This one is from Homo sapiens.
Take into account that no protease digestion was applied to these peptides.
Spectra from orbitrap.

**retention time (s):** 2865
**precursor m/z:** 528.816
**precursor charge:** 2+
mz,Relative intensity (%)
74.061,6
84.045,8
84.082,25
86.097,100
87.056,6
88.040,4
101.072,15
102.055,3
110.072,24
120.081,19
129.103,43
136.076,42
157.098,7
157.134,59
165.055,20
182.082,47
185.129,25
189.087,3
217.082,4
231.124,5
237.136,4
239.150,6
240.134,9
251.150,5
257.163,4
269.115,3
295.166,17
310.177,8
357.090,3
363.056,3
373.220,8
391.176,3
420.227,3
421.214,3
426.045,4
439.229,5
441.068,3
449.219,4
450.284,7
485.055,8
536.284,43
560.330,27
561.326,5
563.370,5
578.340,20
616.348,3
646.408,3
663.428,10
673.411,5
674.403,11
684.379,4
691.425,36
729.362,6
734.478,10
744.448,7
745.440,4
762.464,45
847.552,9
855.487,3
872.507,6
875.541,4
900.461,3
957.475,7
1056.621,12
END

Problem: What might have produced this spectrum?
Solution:
1. ALQKHLALY	near certain, 99%

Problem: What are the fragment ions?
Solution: 84.045 = Q-NH3 immonium, 84.082 = K-NH3 immonium, 86.097 = L/I immonium, 101.072 = Q immonium, 110.072 = H immonium, 136.076 = Y immonium, 157.134 = a2, 182.082 = y1, 185.129 = b2, 251.150 = int HL, 257.163 = int QK, 295.166 = y2, 373.220 = b7-NH3^2+, 450.284 = int KHLA, 560.330 = b5-H2O, 578.340 = b5, 616.348 = y5, 663.428 = a6, 673.411 = b6-H2O, 674.403 = b6-NH3, 691.425 = b6, 744.448 = y6, 745.440 = b7-NH3, 762.464 = b7, 847.552 = a8, 872.507 = y7, 875.541 = b8, 1056.621 = parent